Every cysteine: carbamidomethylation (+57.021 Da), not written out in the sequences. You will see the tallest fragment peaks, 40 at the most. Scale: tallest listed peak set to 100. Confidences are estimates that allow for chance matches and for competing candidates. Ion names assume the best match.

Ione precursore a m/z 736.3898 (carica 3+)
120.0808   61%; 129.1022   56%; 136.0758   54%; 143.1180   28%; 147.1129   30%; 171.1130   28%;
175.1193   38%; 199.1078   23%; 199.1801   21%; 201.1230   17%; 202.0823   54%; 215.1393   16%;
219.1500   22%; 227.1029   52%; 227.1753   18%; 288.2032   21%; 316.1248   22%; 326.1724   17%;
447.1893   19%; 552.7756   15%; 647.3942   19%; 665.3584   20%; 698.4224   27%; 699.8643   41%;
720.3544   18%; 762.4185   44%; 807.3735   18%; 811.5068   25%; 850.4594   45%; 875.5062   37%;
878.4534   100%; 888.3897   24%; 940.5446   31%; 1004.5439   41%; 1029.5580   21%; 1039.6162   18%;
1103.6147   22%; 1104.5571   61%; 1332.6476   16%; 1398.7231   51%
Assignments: y1+ 175.1193, y2+ 288.2032, y5+ 647.3942, y6+ 762.4185, y7+ 875.5062, y8+ 1004.5439, y9+ 1103.6147, y11++ 665.3584, b8+ 878.4534, b10+ 1104.5571, b10++ 552.7756, y6-CH4SO+ 698.4224, y7-CH4SO+ 811.5068, y8-CH4SO+ 940.5446, y9-CH4SO+ 1039.6162, a2+ 219.1500, a8+ 850.4594, internal PE-CO 199.1078, internal PE 227.1029, internal PEV 326.1724, imm F 120.0808, imm Y 136.0758
Proposed sequence: VFGRYPSAPEVELDM[+15.9949]LVIR (confidence 0.90)
Molecular formula: C100H159N25O29S
Monoisotopic mass: 2206.1456 Da
Precursor error: +0.9 ppm
Share of listed intensity explained: 61%
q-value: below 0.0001
Protein: Vitellogenin domain-containing protein (apobb.1, A0A8C4GX89)
Measured neutral mass: 2206.148 Da

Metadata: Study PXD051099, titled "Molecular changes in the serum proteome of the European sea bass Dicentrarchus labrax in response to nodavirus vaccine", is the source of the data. Sampled organism(s): Dicentrarchus labrax. The sample: material: blood serum. Proteolytic enzyme: trypsin. The instrument was Orbitrap Exploris 480.